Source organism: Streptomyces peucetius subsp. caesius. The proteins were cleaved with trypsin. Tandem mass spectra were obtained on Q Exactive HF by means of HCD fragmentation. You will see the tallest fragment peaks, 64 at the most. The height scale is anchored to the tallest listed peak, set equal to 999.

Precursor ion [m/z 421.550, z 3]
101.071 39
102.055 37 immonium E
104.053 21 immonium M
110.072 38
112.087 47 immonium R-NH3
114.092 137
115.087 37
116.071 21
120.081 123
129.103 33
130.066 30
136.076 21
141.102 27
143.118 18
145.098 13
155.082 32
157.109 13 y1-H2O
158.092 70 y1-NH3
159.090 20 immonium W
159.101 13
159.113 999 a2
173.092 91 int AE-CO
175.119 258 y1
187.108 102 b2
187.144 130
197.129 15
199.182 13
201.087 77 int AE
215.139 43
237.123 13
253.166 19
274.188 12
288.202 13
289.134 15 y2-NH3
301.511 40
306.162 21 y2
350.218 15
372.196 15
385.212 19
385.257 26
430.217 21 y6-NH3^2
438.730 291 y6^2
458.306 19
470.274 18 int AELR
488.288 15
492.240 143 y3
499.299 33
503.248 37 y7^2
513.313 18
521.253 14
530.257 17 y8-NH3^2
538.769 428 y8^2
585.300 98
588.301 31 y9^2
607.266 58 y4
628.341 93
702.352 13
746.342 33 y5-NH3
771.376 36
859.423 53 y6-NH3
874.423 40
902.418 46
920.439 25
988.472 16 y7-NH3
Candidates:
- SVAELRDWMR	almost certain
Modified residues: none | Theoretical neutral mass: 1261.6237 Da | Matched intensity: 68% | From protein: DUF885 domain-containing protein (OGH68_04940, A0ABY6I1W2) | Protein positions: 210-219 | Protein's organism: Streptomyces peucetius | Residues whose order the peaks leave open: L5-R6